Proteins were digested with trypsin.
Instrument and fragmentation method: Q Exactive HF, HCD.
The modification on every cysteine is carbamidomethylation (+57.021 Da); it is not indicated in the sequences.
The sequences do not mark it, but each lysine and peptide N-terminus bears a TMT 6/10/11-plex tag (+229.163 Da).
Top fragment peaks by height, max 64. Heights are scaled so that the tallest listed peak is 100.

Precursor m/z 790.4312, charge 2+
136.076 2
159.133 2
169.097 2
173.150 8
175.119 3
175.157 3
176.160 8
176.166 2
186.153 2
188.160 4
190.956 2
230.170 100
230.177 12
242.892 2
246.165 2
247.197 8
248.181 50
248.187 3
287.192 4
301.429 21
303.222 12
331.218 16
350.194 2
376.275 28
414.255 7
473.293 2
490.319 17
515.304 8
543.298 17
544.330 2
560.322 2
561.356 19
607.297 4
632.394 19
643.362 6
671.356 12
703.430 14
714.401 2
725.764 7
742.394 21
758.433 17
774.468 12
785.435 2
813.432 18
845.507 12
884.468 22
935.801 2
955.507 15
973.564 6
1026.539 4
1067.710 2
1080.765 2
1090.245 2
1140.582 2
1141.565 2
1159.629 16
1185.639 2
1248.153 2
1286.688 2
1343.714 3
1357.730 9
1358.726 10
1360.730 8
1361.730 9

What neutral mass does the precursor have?
Using (m/z − 1.00728) × 2, the mass is 1578.848 Da.

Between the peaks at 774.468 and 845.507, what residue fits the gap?
The match is alanine (A): gap 71.039, residue mass 71.037.

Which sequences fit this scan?
TM(+15.99)EQAAAAANK, 0.99

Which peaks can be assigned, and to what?
| m/z | ion |
|---|---|
| 230.17 | intact tag |
| 376.28 | y1 |
| 884.47 | b7-CH4SO |
| 742.39 | b5-CH4SO |
| 632.39 | y4 |
| 561.36 | y3 |
| 813.43 | b6-CH4SO |
| 490.32 | y2 |
| 543.30 | y9-NH3++ |
| 758.43 | prec-CH4SO++ |
| 331.22 | b1 |
| 955.51 | b8-CH4SO |
| 703.43 | y5 |
| 845.51 | y7 |
| 671.36 | b4-CH4SO |
| 303.22 | a1 |
| 774.47 | y6 |
| 414.26 | b2-CH4SO |
| 973.56 | y8 |
| 1026.54 | b9-CH4SO |
| 607.30 | b3 |
| 473.29 | y2-NH3 |
| 544.33 | y3-NH3 |
| 1185.64 | y10-CH4SO |
| 1140.58 | b10-CH4SO |

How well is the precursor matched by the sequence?
Computed m/z 790.4293, giving +2.3 ppm error.

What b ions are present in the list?
b1 and b3.

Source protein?
U2 small nuclear ribonucleoprotein B'' (Snrpb2, Q9CQI7), residues 112 to 122.